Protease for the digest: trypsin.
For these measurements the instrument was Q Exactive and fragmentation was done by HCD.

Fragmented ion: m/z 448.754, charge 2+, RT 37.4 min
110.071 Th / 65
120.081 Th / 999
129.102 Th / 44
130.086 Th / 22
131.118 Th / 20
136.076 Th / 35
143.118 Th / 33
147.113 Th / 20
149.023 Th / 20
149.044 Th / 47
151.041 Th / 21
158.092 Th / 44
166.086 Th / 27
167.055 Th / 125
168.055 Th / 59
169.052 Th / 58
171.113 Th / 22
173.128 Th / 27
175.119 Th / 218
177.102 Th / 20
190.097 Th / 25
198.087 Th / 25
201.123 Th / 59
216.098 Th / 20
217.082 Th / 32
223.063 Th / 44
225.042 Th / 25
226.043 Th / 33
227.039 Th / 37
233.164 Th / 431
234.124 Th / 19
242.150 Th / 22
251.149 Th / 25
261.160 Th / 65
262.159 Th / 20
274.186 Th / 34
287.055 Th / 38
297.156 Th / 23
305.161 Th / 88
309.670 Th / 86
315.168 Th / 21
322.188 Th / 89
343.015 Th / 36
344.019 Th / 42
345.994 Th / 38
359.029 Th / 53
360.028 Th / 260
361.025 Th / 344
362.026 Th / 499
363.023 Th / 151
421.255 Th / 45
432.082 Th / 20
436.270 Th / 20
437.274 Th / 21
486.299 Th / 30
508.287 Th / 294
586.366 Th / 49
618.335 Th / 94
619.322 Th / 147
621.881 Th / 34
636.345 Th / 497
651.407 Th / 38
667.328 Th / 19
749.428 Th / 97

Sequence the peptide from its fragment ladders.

Neutral precursor mass: 895.493 Da, from m/z 448.754 at charge 2+.

Start at 19.018 (water plus a proton) and follow the y series from the C-terminus:
y1 175.119: +156.101 = R
y2 322.188: +147.069 = F
y3 421.255: +99.067 = V
y4 508.287: +87.032 = S
y5 636.345: +128.058 = Q
y6 749.428: +113.083 = L/I
Step from the last y ion to MH+: 147.07 = F

Match = FLQSVFR, mass (calc.) = 895.492 Da. Caveat: nothing in these steps tells L from I.

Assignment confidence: 0.99
Identified fragments: immonium F (120.08), y1-NH3+ (158.09), y1+ (175.12), internal QS-H2O (198.09), internal QS (216.10), a2+ (233.16), internal LQ (242.15), b2+ (261.16), internal QSV-H2O (297.16), y2-NH3+ (305.16), y5-H2O++ (309.67), internal QSV (315.17), y2+ (322.19), y3+ (421.26), y4+ (508.29), y5-H2O+ (618.34), y5-NH3+ (619.32), y5+ (636.35), y6+ (749.43)